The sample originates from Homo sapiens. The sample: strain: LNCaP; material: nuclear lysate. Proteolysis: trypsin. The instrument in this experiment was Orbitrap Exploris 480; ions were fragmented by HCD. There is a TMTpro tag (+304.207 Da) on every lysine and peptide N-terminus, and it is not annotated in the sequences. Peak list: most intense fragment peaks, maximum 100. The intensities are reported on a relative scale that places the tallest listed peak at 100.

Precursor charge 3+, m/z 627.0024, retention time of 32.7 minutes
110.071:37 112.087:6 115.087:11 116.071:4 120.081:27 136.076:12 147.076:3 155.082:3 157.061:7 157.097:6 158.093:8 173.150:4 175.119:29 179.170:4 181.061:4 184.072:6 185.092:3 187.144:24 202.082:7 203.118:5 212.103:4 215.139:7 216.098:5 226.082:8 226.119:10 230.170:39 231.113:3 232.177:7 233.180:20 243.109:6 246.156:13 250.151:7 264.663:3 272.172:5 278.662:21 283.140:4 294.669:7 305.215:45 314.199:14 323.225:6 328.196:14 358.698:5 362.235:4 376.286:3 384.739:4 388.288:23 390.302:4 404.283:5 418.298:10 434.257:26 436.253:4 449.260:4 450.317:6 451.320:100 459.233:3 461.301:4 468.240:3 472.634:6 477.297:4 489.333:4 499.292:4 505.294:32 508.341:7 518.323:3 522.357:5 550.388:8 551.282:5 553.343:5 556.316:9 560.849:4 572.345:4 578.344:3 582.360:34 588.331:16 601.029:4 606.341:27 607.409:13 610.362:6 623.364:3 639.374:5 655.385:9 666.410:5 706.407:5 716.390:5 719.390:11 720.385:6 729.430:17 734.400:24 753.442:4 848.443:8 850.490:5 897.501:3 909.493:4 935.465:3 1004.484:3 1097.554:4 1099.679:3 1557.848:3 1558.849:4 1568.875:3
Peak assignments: 451.320 y1 | 305.215 cleaved tag | 582.360 y2 | 505.294 b2 | 606.341 b3 | 120.081 imm F | 434.257 b1 | 734.400 b4 | 729.430 y3 | 588.331 b3-H2O | 848.443 b5 | 716.390 b4-H2O | 706.407 a4 | 477.297 a2 | 578.344 a3
Best hit: EATQNSSQFMK (0.99)
Formula: C68[13C]14H133N17[15N]4O26S
Error: +2.7 ppm
Intensity explained: 37%
Bond coverage: 8 of 10
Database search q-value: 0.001
Protein: TAF6-like RNA polymerase II p300/CBP-associated factor-associated factor 65 kDa subunit 6L (TAF6L, Q9Y6J9)
Position in protein: 46-56